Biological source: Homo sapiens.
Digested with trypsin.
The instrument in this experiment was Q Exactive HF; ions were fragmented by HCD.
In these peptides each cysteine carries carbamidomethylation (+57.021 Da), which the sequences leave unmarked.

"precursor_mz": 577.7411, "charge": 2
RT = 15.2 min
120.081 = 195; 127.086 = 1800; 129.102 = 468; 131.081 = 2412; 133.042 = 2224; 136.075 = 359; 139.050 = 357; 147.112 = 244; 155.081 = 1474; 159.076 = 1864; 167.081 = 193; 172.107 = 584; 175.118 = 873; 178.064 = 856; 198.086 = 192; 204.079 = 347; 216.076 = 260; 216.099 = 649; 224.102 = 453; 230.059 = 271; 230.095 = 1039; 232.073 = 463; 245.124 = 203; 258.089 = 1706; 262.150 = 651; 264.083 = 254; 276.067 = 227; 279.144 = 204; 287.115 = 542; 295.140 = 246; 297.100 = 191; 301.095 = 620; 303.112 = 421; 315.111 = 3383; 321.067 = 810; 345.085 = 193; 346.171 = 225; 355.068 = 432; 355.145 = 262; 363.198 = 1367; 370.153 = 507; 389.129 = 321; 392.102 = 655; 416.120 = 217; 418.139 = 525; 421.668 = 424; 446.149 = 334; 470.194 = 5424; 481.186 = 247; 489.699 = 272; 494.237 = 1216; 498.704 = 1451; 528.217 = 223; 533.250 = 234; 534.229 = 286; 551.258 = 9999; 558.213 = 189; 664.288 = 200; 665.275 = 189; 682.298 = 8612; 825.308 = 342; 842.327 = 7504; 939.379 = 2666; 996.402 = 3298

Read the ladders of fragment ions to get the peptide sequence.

For precursor m/z 577.7411 and charge 2+: neutral mass 1153.468 Da.

The y series goes from the C-terminus, and its starting value is water plus a proton (19.018):
y1 175.118: +156.100 = R
y2 262.150: +87.032 = S
y3 363.198: +101.048 = T
y4 494.237: +131.039 = M
y5 551.258: +57.021 = G
y6 682.298: +131.040 = M
y7 842.327: +160.029 = C(+57.02)
y8 939.379: +97.052 = P
y9 996.402: +57.023 = G
From the final y ion to the full peptide (MH+): 158.07 = a gap that may be A + S, or G + T (this step gives no order)

The b series is read from the N-terminus and starts from a proton (1.007):
b2 159.076: +158.069 = a gap that may be A + S, or G + T (this step gives no order)
b3 216.099: +57.023 = G

Together the steps give [gap 158.069]GPCMGMTSR, with each open stretch written as its mass.

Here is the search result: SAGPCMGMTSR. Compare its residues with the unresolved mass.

158.069 Da is SA, whose residues add up to 158.069.
Total: 1153.468 Da calculated, 1153.468 Da from the precursor.

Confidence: 99%
Peak identities: 127.086 int GP-CO | 131.081 a2 | 133.042 imm C(cam) | 155.081 int GP | 159.076 b2 | 175.118 y1 | 198.086 b3-H2O | 216.099 b3 | 230.095 int PC-CO | 245.124 y2-NH3 | 258.089 int PC | 262.150 y2 | 295.140 b4-H2O | 315.111 int GPC | 346.171 y3-NH3 | 363.198 y3 | 389.129 int PCM | 421.668 y7^2 | 446.149 int GPCM | 470.194 y8^2 | 489.699 y9-H2O^2 | 494.237 y4 | 498.704 y9^2 | 533.250 y5-H2O | 551.258 y5 | 664.288 y6-H2O | 665.275 y6-NH3 | 682.298 y6 | 825.308 y7-NH3 | 842.327 y7 | 939.379 y8 | 996.402 y9